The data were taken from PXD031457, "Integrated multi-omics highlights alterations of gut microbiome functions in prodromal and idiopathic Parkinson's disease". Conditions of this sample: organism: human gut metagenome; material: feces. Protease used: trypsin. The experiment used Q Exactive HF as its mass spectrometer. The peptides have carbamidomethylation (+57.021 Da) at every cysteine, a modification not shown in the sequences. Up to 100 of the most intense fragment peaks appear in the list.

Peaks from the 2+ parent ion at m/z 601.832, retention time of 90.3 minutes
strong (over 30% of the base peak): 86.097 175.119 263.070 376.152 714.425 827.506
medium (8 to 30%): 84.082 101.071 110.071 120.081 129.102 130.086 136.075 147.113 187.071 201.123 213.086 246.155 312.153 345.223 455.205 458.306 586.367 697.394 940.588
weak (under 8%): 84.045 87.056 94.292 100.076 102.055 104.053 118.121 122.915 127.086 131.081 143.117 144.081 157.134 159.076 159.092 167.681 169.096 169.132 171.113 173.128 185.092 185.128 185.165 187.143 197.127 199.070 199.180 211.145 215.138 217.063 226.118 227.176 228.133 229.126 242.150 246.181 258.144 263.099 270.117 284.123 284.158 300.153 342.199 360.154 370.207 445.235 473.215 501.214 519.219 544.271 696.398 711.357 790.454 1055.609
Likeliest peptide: M(ox)DLLQQIVAR
Assignment confidence: very high, 99%
Modifications: oxidation on M1; Formula: C51H91N15O16S; Theoretical neutral mass: 1201.6489 Da; Cleavages seen: 9 of 9; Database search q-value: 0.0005; Observed mass: 1201.649 Da
Annotated peaks:
- 84.05: imm Q-NH3
- 86.10: imm L/I
- 101.07: imm Q
- 104.05: imm M
- 143.12: internal-VA-CO
- 171.11: internal-VA
- 175.12: y1
- 199.07: b2-CH4SO
- 199.18: internal-LL-CO
- 227.18: internal-LL
- 229.13: y2-NH3
- 242.15: internal-LQ
- 246.16: y2
- 263.07: b2
- 312.15: b3-CH4SO
- 342.20: internal-DLL
- 345.22: y3
- 370.21: internal-LQQ
- 376.15: b3
- 458.31: y4
- 586.37: y5
- 697.39: y6-NH3
- 714.43: y6
- 827.51: y7
- 940.59: y8
- 1055.61: y9